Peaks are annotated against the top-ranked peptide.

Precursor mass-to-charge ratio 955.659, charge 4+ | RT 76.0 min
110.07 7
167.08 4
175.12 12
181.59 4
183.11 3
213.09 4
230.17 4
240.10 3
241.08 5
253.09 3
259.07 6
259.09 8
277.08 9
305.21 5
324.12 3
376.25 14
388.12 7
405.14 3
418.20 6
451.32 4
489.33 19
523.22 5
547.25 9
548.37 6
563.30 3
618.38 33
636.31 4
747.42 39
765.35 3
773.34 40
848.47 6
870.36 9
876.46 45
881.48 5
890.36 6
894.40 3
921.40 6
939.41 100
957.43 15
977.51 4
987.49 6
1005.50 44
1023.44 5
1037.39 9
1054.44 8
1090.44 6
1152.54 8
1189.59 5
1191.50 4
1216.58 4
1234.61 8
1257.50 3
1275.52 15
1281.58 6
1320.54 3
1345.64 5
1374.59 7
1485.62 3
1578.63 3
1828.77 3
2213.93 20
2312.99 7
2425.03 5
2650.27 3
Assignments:
175.12  y1
418.20  y3
547.25  y4
773.34  y6
1037.39  y8
376.25  b1
489.33  b2
618.38  b3
747.42  b4
876.46  b5
1005.50  b6
1152.54  b7
1281.58  b8
939.41  y8-H3PO4
1054.44  y9-H3PO4
1191.50  y10-H3PO4
1320.54  y11-H3PO4
1578.63  y13-H3PO4
1828.77  y15-H3PO4
2213.93  y19-H3PO4
2312.99  y20-H3PO4
987.49  b6-H2O
1345.64  b9-CH4SO
848.47  a5
977.51  a6
213.09  int(DP)
241.08  int(EE-H2O)
253.09  int(HD)
259.07  int(EM(ox)-H2O)
259.09  int(EE)
277.08  int(EM(ox))
405.14  int(M(ox)EQ)
110.07  imm H
305.21  intact tag
Top candidate: (tmtpro)-ALEEEEM(ox)EQVGQAEHLEEEHDPS(ph)PEEQDR 0.99
Elemental formula: C147[13C]7H237N40[15N]2O67PS
Monoisotopic mass: 3818.6063 Da
Explained intensity: 76%
Bonds covered: 13 of 28
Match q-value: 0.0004
From protein: Golgi integral membrane protein 4 (Golim4, Q8BXA1)
Taxon: Mus musculus
Order not shown by the fragments: Q9-D21, P22-S23, P24-E25, Q27-D28

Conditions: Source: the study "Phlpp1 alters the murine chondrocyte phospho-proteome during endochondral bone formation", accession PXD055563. Species sampled: Mus musculus. Digested with trypsin. Analysis was carried out on Orbitrap Fusion Lumos.